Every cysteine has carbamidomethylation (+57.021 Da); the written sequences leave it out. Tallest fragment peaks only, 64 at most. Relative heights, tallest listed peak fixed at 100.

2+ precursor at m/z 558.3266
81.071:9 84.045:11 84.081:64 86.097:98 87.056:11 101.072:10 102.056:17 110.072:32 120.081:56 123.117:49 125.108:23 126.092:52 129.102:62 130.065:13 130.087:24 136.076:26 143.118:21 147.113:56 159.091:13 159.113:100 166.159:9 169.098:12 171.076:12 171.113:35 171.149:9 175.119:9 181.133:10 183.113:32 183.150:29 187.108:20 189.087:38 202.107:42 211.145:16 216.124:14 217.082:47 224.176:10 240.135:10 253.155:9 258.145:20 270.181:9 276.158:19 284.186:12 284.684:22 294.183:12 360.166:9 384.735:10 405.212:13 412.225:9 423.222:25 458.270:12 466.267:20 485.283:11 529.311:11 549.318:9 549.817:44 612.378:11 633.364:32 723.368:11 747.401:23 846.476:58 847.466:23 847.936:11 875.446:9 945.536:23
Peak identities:
147.113 y1
276.158 y2
423.222 y3
633.364 y5
747.401 y6
846.476 y7
945.536 y8
171.113 b1
270.181 b2
485.283 b8^2
129.102 y1-H2O
130.087 y1-NH3
258.145 y2-H2O
405.212 y3-H2O
253.155 b2-NH3
466.267 b4-NH3
143.118 a1
549.318 parent-H2O^2
549.817 parent-NH3^2
84.045 immonium E-H2O
84.081 immonium K-NH3
86.097 immonium L/I
87.056 immonium N
102.056 immonium E
120.081 immonium F
Peptide: (ac)-KVVNPLFEK, likely, 80%; K(ac)VVNPLFEK, unlikely, 5%
Organism: Mus musculus
Precursor neutral mass: 1114.639 Da

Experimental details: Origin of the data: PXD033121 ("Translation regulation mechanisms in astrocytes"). The biological source of the sample is Mus musculus. enzyme=trypsin. Spectra from Q Exactive HF, fragmentation method HCD.